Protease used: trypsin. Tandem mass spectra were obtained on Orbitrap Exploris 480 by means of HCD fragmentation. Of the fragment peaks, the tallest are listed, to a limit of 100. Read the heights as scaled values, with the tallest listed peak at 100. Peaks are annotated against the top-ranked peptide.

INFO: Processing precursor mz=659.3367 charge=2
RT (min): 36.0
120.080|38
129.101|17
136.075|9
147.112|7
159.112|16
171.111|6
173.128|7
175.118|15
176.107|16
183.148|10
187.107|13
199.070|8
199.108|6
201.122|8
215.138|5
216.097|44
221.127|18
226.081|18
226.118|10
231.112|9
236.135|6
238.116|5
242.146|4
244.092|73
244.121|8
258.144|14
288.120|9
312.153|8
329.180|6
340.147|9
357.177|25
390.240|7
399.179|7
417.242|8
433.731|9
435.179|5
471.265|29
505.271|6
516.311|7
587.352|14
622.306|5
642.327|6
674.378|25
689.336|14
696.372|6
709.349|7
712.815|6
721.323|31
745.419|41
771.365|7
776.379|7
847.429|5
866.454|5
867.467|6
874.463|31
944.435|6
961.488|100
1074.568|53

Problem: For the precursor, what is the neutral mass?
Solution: The value is 1316.659 Da, the product of (m/z − 1.00728) and 2.

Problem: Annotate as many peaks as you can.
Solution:
| m/z | ion |
|---|---|
| 171.111 | int. AV |
| 173.128 | int. LS-CO |
| 175.118 | y1 |
| 201.122 | int. LS |
| 216.097 | a2 |
| 226.081 | b2-H2O |
| 244.092 | b2 |
| 258.144 | int. SAV |
| 288.120 | int. SEA |
| 329.180 | a3 |
| 340.147 | b3-NH3 |
| 357.177 | b3 |
| 417.242 | y3 |
| 516.311 | y4 |
| 587.352 | y5 |
| 674.378 | y6 |
| 745.419 | y7 |
| 874.463 | y8 |
| 961.488 | y9 |
| 1074.568 | y10 |

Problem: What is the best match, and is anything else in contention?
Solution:
#1 NELSEASAVIER (0.99)

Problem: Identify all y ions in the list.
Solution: y1, y3, y4, y5, y6, y7, y8, y9 and y10.

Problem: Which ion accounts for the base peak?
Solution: The ion y9 accounts for m/z 961.488: the last 9 residues (SEASAVIER), charge 1+.

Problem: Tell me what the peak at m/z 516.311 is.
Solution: Identity of m/z 516.311: y4 - the last 4 residues (VIER), charge 1+.

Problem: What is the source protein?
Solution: DNA polymerase delta catalytic subunit (F10C2.4, P90829), residues 1059 to 1070.